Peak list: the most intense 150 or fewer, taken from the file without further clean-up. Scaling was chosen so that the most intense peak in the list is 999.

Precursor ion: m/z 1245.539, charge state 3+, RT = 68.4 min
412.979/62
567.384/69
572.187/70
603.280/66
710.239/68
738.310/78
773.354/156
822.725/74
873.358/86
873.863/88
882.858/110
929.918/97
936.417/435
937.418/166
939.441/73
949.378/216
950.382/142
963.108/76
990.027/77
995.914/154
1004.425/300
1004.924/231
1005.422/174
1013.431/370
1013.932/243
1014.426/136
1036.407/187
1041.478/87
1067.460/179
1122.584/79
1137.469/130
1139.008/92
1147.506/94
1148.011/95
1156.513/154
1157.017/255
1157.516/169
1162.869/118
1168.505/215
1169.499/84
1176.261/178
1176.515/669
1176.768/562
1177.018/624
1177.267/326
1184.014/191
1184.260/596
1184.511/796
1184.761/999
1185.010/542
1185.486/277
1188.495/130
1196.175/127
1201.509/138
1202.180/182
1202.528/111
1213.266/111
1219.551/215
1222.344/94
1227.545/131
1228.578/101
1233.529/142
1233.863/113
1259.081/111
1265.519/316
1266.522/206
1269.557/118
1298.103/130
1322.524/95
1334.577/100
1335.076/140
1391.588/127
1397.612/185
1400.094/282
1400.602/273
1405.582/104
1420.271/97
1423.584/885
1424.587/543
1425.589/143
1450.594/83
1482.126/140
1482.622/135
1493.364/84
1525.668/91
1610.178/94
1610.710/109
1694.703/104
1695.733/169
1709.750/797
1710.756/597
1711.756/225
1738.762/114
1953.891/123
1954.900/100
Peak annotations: 773.354: y6; 936.417: y7 +Y; 1067.460: y8 +M; 1168.505: y9 +T; 1269.557: y10 +T; 1397.612: y11 +Q; 1525.668: y12 +Q; 1709.750: y14 +PS; 1953.891: y16 +PF; 949.378: b8; 1036.407: b9 +S; 1137.469: b10 +T; 1265.519: b11 +Q; 1322.524: b12 +G; 1423.584: b13 +T; 1694.703: b16 +PSS; 1013.431: b19²⁺ +SPF; 1233.529: b23²⁺; 1334.577: b25²⁺ +TT; 1400.094: b26²⁺ +M; 1405.582: b13-H2O; 882.858: b17-NH3²⁺; 1004.425: b19-H2O²⁺; 1391.588: b26-NH3²⁺; 603.280: internal PSSSPF; 937.418: y7+i; 950.382: b8+i; 1004.924: b19-H2O²⁺+i; 1005.422: b19-H2O²⁺+2i; 1013.932: b19²⁺+i; 1014.426: b19²⁺+2i; 1169.499: y9+i; 1266.522: b11+i; 1335.076: b25²⁺+i; 1400.602: b26²⁺+i; 1424.587: b13+i; 1425.589: b13+2i; 1710.756: y14+i; 1711.756: y14+2i; 1954.900: y16+i
First choice: HDSYGNQFSTQGTPSSSPFPSQQTTMYQQQQQN
Confidence in the match: firm
Could also be: none in contention
Modifications: none | Calculated monoisotopic mass: 3733.5975 Da | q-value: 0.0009 | Source protein: AT-rich interactive domain-containing protein 1A (Arid1a, A2BH40) | Taxon: Mus musculus | Order not fixed by the main ion series: H1-F8, P14-S16, P18-F19, P20-S21, Q28-N33

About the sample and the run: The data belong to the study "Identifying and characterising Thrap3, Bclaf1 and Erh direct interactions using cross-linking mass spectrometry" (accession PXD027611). The sample analysed here came from Mus musculus. Enzyme used for proteolysis: trypsin. Setup: Orbitrap Fusion Lumos, CID.